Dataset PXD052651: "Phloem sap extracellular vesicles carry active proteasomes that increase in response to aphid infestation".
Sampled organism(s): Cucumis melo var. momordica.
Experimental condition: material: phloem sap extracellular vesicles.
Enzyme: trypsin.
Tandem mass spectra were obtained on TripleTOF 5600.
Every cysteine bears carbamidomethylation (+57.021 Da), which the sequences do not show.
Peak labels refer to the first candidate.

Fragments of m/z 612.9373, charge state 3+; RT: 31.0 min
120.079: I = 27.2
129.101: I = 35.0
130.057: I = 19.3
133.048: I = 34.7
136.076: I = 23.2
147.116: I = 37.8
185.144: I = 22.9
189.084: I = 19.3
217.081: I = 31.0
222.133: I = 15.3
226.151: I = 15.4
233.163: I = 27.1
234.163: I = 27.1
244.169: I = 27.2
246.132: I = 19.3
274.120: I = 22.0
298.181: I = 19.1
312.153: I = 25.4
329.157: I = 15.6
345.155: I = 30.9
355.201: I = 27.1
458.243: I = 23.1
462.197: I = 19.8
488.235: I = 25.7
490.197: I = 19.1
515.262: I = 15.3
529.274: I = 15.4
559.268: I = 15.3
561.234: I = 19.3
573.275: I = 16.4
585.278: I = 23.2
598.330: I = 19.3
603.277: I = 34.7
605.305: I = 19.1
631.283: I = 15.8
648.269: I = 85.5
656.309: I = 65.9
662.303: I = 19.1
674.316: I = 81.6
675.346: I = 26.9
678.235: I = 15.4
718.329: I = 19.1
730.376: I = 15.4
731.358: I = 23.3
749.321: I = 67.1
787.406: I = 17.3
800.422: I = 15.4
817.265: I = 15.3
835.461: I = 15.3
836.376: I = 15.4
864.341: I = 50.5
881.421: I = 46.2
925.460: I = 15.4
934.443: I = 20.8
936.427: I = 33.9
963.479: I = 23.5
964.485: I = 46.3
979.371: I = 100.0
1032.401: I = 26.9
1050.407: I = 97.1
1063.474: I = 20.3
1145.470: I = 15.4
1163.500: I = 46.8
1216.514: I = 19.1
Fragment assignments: a2 189.084; b2 217.081; y2 244.169; b3-H2O 312.153; y3-H2O 355.201; internal ICIA 458.243; y4 488.235; b4 490.197; b5-H2O 585.278; b5 603.277; y5 648.269; b6-H2O 656.309; b6 674.316; y6 749.321; b7 787.406; y7 864.341; y8 979.371; y9-H2O 1032.401; y9 1050.407; y10-H2O 1145.470; y10 1163.500; y11-H2O 1216.514
Interpretation: DTICIALADDTCDEPK - 0.99
Formula: C74H121N19O31S2 | Calculated monoisotopic mass: 1835.7917 Da | Precursor error: -0.9 ppm | Matched intensity: 50% | Order not fixed by the main ion series: D1-T2, I3-C4, D13-E14, P15-K16